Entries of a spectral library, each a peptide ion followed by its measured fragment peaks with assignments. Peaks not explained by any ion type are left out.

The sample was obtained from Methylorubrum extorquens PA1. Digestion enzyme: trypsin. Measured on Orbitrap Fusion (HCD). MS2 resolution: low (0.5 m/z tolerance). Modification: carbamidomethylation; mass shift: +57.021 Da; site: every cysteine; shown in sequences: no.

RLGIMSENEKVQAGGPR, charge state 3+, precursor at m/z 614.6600
* [129.19,100] [a1]
* [272.27,28] [y2]
* [406.74,42] [y8++]
* [457.30,61] [y5]
* [528.62,25] [y10++]
* [571.57,61] [b5]
* [585.32,58] [y6]
* [593.10,25] [y11++]
* [620.47,26] [b11-H2O++]
* [629.44,80] [b11++]
* [658.66,40] [b6]
* [684.52,90] [y7]
* [787.33,31] [y15++ or b7]
* [812.76,32] [y8]
* [1030.62,49] [b9]
Certainty: 0.99

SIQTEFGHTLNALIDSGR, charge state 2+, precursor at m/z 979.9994
* [173.17,36] [a2]
* [201.16,51] [b2]
* [319.11,56] [y3]
* [329.23,31] [b3]
* [541.33,23] [b5-H2O]
* [559.44,32] [b5]
* [692.15,27] [y13-H2O++]
* [746.41,100] [b7-NH3]
* [845.60,43] [y8]
* [936.72,28] [y17++]
* [970.97,41] [parent-H2O++]
* [971.89,89] [parent-NH3++]
* [1059.69,74] [y10]
* [1253.81,59] [y12]
* [1254.79,28] [y12 13C]
* [1400.91,32] [y13]
Certainty: 0.99

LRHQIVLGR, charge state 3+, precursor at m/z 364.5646
* [175.02,64] [y1]
* [204.16,15] [b3++]
* [232.14,23] [y2]
* [268.25,67] [b4++]
* [270.24,37] [b2]
* [345.12,80] [y3]
* [374.30,19] [b6++]
* [407.34,54] [b3]
* [444.27,100] [y4]
* [445.31,36] [y4 13C]
* [535.40,53] [b4]
* [536.28,23] [b4 13C]
* [557.40,27] [y5]
Certainty: 0.99